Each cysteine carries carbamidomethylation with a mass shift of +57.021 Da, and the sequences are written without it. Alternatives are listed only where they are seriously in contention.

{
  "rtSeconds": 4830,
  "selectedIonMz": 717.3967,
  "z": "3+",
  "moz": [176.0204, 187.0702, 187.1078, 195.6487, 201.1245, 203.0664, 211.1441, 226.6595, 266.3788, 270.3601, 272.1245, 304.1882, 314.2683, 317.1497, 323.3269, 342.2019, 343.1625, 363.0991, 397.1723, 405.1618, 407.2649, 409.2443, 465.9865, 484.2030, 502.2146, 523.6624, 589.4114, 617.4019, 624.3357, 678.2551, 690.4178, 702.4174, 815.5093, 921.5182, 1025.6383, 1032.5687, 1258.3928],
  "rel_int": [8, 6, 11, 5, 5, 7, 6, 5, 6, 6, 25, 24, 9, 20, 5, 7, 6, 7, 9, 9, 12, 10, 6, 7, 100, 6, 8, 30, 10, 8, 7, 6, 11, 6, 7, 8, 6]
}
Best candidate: DVGAPALPPLTPPVLPIPPSDS (confidence 90%)
PTMs: none | Calculated mass: 2149.1671 Da | Precursor error: +0.6 ppm | Protein: Sll1949 protein (sll1949, P73819) | Residues: 226-247 | Taxon: Synechocystis sp. | Neutral mass: 2149.168 Da | Order not fixed by the main ion series: D1-G3, P5-L7, P8-T11, P12-I17, P19-S22
Peak assignments:
  502.2146 y5
  617.4019 int(PPVLPI)
  272.1245 b3
  407.2649 int(PPVL)
  187.1078 a2
  624.3357 b7
  409.2443 int(PPLT)
  397.1723 int(PPSD)
  405.1618 y4
  1032.5687 b11
  484.2030 y5-H2O
  203.0664 y2-H2O
  343.1625 b4
  211.1441 int(LP)

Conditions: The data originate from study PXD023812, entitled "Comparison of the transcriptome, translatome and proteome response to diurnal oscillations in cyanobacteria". In terms of species, the sample is from Synechocystis sp. PCC 6803 substr. GT-I. Conditions of this sample: strain: PCC 6803 substrain GT-I; material: cells; medium: BG-11; setting: turbidostat photobioreactor, artificial day-night light regime, 7% CO2. The enzyme used for digestion was trypsin. The instrument was Q Exactive HF, and the fragmentation method was HCD.